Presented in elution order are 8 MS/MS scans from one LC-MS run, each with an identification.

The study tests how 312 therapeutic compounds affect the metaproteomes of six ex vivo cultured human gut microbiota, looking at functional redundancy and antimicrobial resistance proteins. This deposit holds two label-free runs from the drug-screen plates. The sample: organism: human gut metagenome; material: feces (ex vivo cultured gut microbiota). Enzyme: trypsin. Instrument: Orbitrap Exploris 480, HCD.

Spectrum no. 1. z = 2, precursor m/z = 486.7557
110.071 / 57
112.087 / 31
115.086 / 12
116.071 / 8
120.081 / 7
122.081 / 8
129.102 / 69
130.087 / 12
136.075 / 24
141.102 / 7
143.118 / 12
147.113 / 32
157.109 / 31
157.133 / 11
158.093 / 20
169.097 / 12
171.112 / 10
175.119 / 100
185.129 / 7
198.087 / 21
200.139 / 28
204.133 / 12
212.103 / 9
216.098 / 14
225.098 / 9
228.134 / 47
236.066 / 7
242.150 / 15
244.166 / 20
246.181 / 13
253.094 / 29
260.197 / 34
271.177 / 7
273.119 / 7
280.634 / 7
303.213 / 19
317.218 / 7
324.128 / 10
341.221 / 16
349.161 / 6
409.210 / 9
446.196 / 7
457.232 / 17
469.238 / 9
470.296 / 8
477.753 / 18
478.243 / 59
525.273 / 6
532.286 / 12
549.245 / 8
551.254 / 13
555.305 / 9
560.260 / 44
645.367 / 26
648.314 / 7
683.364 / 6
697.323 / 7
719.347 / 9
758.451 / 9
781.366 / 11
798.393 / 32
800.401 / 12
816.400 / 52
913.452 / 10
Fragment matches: 175.119 [y1], 478.243 [precursor-NH3 2+], 816.400 [y8], 798.393 [b8], 157.109 [y1-H2O], 112.087 [immonium R-NH3], 158.093 [y1-NH3], 477.753 [precursor-H2O 2+], 781.366 [b8-NH3], 719.347 [y7], 555.305 [b5], 549.245 [y5], 273.119 [y2-NH3], 648.314 [y6], 683.364 [b7]
Rank 1: RPAVMAGDR, 0.99

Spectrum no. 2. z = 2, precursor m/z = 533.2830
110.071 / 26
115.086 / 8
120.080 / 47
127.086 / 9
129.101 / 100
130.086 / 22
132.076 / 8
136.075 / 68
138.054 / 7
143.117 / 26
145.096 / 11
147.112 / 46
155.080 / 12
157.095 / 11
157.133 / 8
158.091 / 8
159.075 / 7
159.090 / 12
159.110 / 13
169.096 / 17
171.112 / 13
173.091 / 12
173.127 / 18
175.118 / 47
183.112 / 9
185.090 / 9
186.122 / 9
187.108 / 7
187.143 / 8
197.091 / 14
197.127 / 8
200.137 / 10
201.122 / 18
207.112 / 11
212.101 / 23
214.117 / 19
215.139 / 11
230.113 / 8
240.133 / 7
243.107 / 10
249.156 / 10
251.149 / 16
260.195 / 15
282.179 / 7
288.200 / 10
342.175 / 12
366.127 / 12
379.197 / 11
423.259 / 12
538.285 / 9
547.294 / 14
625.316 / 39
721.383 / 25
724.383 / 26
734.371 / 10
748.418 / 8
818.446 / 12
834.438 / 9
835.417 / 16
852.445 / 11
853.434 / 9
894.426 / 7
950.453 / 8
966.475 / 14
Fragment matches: 129.101 [y1-H2O], 136.075 [immonium Y], 147.112 [y1], 625.316 [y5], 724.383 [y6], 130.086 [y1-NH3], 214.117 [b2], 835.417 [y7-NH3], 260.195 [y2], 966.475 [y8], 197.091 [b2-NH3], 366.127 [int. SDY], 423.259 [y3], 342.175 [b3], 852.445 [y7], 186.122 [a2], 538.285 [y4], 834.438 [y7-H2O]
Rank 1: VNQVSDYLK, 0.99

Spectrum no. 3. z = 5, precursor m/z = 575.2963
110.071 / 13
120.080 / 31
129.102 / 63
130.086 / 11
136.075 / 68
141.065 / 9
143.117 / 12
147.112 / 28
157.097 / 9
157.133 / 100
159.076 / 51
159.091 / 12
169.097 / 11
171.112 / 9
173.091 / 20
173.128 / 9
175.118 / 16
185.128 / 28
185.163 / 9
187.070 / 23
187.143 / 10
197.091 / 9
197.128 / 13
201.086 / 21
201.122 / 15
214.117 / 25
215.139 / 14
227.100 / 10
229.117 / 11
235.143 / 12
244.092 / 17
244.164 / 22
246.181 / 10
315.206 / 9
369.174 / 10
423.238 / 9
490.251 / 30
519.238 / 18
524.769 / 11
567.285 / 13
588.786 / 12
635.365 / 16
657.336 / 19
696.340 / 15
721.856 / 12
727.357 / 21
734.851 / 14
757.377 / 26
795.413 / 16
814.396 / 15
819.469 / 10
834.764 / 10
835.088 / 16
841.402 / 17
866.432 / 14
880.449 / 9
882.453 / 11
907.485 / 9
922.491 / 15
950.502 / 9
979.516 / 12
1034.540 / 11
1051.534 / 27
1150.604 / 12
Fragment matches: 157.133 [a2], 129.102 [y1-H2O], 185.128 [b2], 147.112 [y1], 244.164 [y2], 727.357 [y7], 244.092 [int. DAG], 841.402 [y8], 734.851 [y13 2+], 110.071 [immonium H], 159.091 [immonium W], 130.086 [y1-NH3], 834.764 [y23 3+], 315.206 [y3]
Rank 1: AIDAGVDAVHKVEVPESWKNPEADAPK, 0.90

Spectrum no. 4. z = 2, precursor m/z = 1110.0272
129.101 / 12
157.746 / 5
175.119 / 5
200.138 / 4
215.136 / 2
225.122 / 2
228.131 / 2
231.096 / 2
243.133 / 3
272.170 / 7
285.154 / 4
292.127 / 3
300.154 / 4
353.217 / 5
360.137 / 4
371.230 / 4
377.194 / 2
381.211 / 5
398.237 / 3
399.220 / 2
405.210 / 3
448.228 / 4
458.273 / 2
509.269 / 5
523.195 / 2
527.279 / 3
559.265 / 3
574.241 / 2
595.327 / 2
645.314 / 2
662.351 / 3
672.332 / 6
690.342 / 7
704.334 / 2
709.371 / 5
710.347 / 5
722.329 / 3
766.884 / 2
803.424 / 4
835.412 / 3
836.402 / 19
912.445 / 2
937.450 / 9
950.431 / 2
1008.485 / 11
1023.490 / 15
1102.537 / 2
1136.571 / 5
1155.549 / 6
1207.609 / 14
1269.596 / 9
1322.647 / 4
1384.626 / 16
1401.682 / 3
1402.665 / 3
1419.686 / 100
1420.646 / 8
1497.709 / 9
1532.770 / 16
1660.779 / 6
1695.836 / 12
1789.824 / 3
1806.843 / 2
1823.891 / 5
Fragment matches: 836.402 [y7], 1384.626 [y12], 1008.485 [y9], 1269.596 [y11], 1497.709 [y13], 937.450 [y8], 1660.779 [y14], 1155.549 [y10], 175.119 [y1], 200.138 [b2], 448.228 [y4], 360.137 [int. TEE], 722.329 [b6], 559.265 [b5], 835.412 [b7], 1789.824 [y15], 377.194 [y3], 950.431 [b8]
Rank 1: AKTEEYIDNFATPYQAAMR, 0.99

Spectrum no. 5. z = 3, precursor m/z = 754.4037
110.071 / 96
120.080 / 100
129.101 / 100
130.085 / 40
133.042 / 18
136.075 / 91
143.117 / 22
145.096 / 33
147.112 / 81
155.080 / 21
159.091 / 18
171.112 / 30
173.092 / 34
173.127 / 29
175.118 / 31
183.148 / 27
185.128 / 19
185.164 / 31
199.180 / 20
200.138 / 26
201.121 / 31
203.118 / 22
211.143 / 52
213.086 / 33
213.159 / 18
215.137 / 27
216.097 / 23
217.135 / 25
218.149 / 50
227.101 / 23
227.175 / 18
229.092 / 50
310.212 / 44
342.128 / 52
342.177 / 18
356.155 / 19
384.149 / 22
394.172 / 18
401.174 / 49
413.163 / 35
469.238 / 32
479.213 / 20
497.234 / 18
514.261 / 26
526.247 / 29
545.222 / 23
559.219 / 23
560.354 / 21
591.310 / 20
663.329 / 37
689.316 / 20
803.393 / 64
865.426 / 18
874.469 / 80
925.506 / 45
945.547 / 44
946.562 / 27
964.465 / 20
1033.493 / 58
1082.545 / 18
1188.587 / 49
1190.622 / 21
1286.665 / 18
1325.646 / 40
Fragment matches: 129.101 [y1-H2O], 110.071 [immonium H], 147.112 [y1], 874.469 [y17 2+], 803.393 [y7], 342.128 [int. PDE], 218.149 [y2], 401.174 [b4], 1188.587 [y12], 310.212 [int. PLV], 130.085 [y1-NH3], 1325.646 [y13], 663.329 [y13 2+], 173.092 [b2], 145.096 [a2], 201.121 [y2-NH3], 514.261 [b5], 200.138 [y2-H2O], 216.097 [int. GGT], 384.149 [b4-NH3], 155.080 [b2-H2O], 560.354 [int. PLVLH], 689.316 [y6-NH3], 591.310 [y5], 497.234 [b5-NH3], 342.177 [int. NNI]
Rank 1: ATNNIPLVLHGGTGIPDEMIAK, 0.90

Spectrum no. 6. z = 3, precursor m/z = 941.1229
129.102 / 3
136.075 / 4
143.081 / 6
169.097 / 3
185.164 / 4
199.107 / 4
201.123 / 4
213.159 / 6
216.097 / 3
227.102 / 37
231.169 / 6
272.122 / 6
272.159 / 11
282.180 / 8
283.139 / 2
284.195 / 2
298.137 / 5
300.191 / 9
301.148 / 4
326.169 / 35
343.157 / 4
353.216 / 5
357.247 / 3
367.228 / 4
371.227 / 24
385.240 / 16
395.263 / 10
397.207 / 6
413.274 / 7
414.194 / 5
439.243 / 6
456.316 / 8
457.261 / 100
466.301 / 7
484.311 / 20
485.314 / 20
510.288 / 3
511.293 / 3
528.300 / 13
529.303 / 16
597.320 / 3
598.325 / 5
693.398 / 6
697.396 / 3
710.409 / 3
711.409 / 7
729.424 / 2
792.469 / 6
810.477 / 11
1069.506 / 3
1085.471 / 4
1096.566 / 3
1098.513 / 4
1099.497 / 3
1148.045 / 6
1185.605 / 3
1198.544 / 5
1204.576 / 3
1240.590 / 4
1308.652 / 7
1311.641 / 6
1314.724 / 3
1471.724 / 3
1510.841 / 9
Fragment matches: 1308.652 [y12], 1148.045 [y20 2+], 272.122 [b3], 143.081 [b2], 414.194 [b5], 343.157 [b4], 1098.513 [y19 2+], 136.075 [immonium Y], 1204.576 [y21 2+], 1471.724 [y13], 1096.566 [y10]
Rank 1: AAEAAIVDC(+57.02)LQHAYPDHAILTEEAGR, 0.90

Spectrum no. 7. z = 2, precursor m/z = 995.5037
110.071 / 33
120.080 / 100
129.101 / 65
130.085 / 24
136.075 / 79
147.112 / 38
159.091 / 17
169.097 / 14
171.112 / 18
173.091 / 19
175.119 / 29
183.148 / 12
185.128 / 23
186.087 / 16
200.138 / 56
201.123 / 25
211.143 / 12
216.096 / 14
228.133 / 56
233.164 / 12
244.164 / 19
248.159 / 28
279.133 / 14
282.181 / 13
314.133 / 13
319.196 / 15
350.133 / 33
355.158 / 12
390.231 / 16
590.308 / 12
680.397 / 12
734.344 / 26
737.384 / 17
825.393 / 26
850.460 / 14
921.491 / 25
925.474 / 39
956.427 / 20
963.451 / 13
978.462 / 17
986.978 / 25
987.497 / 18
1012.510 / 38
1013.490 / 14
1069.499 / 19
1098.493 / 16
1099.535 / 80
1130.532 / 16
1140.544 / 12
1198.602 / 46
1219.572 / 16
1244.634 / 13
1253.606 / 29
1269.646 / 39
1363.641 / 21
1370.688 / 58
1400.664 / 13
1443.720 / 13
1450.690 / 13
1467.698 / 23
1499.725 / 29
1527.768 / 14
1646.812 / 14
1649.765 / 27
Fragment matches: 120.080 [immonium F], 129.101 [y1-H2O], 228.133 [int. LGG], 147.112 [y1], 110.071 [immonium H], 350.133 [b3], 1253.606 [b12], 248.159 [y2], 921.491 [y9], 986.978 [precursor-NH3 2+], 130.085 [y1-NH3], 956.427 [b9], 1069.499 [b10], 737.384 [y7], 390.231 [y4], 319.196 [y3], 1527.768 [y15], 850.460 [y8], 1400.664 [b13], 590.308 [y6], 1140.544 [b11]
Rank 1: SDFLGGQNHIALFAEAATK, 0.99

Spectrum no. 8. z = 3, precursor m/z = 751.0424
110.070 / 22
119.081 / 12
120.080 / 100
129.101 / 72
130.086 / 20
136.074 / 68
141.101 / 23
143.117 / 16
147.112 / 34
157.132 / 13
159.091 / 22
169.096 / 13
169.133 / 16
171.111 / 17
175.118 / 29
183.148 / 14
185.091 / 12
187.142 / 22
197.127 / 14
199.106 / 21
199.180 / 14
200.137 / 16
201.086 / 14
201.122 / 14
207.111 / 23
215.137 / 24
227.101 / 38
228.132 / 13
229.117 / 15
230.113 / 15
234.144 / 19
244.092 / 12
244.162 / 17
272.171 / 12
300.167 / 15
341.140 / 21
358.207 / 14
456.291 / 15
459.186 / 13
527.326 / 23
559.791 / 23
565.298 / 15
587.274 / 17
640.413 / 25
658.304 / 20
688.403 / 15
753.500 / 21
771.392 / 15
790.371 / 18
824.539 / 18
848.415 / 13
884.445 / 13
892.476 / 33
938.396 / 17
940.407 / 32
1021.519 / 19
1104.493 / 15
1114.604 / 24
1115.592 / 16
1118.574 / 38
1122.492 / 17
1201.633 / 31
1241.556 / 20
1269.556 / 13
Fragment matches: 120.080 [immonium F], 1118.574 [y10], 892.476 [y8], 1201.633 [y11-H2O], 175.118 [y1], 207.111 [a2], 559.791 [y10 2+], 1021.519 [y9], 688.403 [y6], 358.207 [y3-NH3], 848.415 [b7]
Rank 1: SFNEKLESPTPEGFAELISR, 0.90